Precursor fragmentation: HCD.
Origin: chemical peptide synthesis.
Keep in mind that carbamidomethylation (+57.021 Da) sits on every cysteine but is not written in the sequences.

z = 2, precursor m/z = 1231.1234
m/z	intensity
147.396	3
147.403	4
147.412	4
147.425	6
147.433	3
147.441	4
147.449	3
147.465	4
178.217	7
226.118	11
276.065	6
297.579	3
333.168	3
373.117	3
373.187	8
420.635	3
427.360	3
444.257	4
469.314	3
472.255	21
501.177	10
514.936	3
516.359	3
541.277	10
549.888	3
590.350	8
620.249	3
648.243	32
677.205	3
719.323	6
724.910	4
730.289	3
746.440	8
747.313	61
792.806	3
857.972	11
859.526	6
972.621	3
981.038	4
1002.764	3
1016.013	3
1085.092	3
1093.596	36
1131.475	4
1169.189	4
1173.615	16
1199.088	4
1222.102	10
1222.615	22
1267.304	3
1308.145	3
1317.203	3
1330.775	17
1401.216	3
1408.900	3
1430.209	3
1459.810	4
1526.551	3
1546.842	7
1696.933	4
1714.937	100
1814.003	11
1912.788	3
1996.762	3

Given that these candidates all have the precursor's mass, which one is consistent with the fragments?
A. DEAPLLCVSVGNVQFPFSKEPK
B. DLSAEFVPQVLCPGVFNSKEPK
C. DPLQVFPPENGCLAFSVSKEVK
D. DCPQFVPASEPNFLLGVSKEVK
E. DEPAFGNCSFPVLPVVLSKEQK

The peptide is DCPQFVPASEPNFLLGVSKEVK (D). The b and y ions that match come to 1 for A, 1 for B, 2 for C, 18 for D and 1 for E.

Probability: 0.99
Peak identities: 226.118 internal-PQ; 276.065 b(2); 373.117 b(3); 373.187 internal-PQF; 472.255 internal-PQFV; 501.177 b(4); 590.350 y(5); 620.249 a(5); 648.243 b(5); 719.323 a(6); 730.289 b(6)-NH3; 746.440 y(7); 747.313 b(6); 857.972 y(16)++; 859.526 y(8); 981.038 y(18)++; 1085.092 y(20)-NH3++; 1093.596 y(20)++; 1131.475 b(10); 1173.615 y(21)++; 1222.615 precursor-NH3++; 1330.775 y(12); 1459.810 y(13); 1546.842 y(14); 1696.933 y(16)-H2O; 1714.937 y(16); 1814.003 y(17)